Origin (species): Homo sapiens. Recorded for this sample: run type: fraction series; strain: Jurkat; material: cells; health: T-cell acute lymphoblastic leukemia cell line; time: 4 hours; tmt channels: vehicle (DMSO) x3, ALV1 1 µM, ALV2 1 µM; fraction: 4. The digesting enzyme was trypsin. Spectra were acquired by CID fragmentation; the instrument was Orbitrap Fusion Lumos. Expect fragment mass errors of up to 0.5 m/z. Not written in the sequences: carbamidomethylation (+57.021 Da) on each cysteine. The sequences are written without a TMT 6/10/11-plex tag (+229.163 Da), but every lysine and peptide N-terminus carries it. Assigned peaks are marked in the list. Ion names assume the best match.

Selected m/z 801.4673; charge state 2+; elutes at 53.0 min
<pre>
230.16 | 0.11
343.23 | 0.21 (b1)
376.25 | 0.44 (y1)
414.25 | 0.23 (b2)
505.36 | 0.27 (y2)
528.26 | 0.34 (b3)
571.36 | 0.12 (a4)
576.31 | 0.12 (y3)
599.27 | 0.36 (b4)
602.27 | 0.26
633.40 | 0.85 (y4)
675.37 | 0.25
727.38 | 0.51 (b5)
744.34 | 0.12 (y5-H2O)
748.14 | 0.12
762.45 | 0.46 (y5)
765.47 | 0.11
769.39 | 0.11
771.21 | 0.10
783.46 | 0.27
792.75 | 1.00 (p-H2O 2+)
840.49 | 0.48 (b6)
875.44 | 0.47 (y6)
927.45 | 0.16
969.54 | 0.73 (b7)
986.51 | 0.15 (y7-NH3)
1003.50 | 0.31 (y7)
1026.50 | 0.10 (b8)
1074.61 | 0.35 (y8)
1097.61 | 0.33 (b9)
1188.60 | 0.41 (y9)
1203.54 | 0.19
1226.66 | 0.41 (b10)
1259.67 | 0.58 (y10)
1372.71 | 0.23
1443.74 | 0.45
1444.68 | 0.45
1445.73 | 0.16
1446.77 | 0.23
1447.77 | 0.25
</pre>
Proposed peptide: LANAQLEGAEK
Assignment confidence: near certain, 99%
Calculated mass: 1600.9190 Da | Precursor mass error: +0.6 ppm | Share of listed intensity explained: 73% | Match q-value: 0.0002 | Source protein: Protein Daple (CCDC88C, Q9P219) | Protein's organism: Homo sapiens | Measured neutral mass: 1600.920 Da